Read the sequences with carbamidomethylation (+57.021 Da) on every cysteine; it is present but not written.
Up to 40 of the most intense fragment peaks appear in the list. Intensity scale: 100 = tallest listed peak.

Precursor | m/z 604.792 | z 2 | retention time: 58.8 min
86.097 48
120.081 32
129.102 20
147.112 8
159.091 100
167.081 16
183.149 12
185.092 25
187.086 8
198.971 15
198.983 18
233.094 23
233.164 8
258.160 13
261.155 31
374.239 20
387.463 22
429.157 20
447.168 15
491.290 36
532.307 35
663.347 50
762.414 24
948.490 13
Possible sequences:
  EMWVMGTLGGK | 99%
PTMs: none; Calculated monoisotopic mass: 1207.5730 Da; Matched intensity: 66%; Cleavages seen: 7 of 10; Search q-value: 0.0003; Stretches of unproven order: E1-M2, G6-T7
Ions assigned: 86.097: immonium L/I | 129.102: y1-18 | 147.112: y1 | 159.091: immonium W | 233.094: a2 | 261.155: y3 | 374.239: y4 | 429.157: b3-18 | 447.168: b3 | 532.307: y6 | 663.347: y7 | 762.414: y8 | 948.490: y9

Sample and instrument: In terms of species, the sample is from Bos taurus. Recorded for this sample: strain: TBL20 (BL20 infected with Theileria annulata Hissar); material: extracellular vesicles from culture supernatant; treatment: Theileria annulata infection; time: 12 hours conditioning; medium: RPMI with 20% EV-depleted fetal calf serum; extract: ultracentrifugation EV pellet, tryptic digest. The peptides come from proteins digested with trypsin. The instrument used was Q Exactive.